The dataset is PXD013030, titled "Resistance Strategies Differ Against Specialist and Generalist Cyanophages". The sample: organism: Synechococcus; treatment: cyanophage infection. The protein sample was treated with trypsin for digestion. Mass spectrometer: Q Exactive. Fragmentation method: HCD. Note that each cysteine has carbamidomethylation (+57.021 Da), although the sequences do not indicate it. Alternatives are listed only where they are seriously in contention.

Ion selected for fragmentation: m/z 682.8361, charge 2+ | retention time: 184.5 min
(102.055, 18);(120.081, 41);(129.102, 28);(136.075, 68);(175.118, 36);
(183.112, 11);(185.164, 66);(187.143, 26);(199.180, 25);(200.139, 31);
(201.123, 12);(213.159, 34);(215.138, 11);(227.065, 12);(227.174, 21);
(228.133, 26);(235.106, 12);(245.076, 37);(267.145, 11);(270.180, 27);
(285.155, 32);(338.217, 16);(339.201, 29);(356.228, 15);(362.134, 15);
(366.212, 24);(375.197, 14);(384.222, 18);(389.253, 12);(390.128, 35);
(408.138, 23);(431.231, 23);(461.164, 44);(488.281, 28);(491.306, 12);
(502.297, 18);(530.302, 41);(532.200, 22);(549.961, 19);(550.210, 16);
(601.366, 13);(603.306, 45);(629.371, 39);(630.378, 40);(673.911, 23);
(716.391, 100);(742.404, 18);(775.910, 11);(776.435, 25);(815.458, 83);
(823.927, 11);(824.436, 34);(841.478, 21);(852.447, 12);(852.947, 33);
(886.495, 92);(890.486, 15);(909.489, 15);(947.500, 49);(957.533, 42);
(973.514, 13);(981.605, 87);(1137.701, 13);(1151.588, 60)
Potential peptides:
1. EDYAAVLDLAER	near certain, 99%
Elemental formula: C59H93N15O22; Theoretical neutral mass: 1363.6620 Da; Explained intensity: 38%; Observed mass: 1363.658 Da; Order not shown by the fragments: E1-D2, A10-E11
Marked peaks:
(102.055, 18) a(1);(120.081, 41) unknown;(129.102, 28) unknown;(136.075, 68) Imm-Y;(175.118, 36) y(1);
(183.112, 11) unknown;(185.164, 66) unknown;(187.143, 26) unknown;(199.180, 25) unknown;(200.139, 31) unknown;
(201.123, 12) unknown;(213.159, 34) unknown;(215.138, 11) unknown;(227.065, 12) b(2)-H2O;(227.174, 21) unknown;
(228.133, 26) unknown;(235.106, 12) unknown;(245.076, 37) b(2);(267.145, 11) unknown;(270.180, 27) unknown;
(285.155, 32) unknown;(338.217, 16) unknown;(339.201, 29) unknown;(356.228, 15) unknown;(362.134, 15) unknown;
(366.212, 24) unknown;(375.197, 14) y(3);(384.222, 18) unknown;(389.253, 12) unknown;(390.128, 35) b(3)-H2O;
(408.138, 23) b(3);(431.231, 23) unknown;(461.164, 44) b(4)-H2O;(488.281, 28) y(4);(491.306, 12) unknown;
(502.297, 18) unknown;(530.302, 41) unknown;(532.200, 22) b(5)-H2O;(549.961, 19) unknown;(550.210, 16) b(5);
(601.366, 13) unknown;(603.306, 45) y(5);(629.371, 39) unknown;(630.378, 40) unknown;(673.911, 23) unknown;
(716.391, 100) y(6);(742.404, 18) unknown;(775.910, 11) unknown;(776.435, 25) unknown;(815.458, 83) y(7);
(823.927, 11) unknown;(824.436, 34) unknown;(841.478, 21) unknown;(852.447, 12) unknown;(852.947, 33) unknown;
(886.495, 92) y(8);(890.486, 15) unknown;(909.489, 15) unknown;(947.500, 49) unknown;(957.533, 42) y(9);
(973.514, 13) unknown;(981.605, 87) unknown;(1137.701, 13) unknown;(1151.588, 60) unknown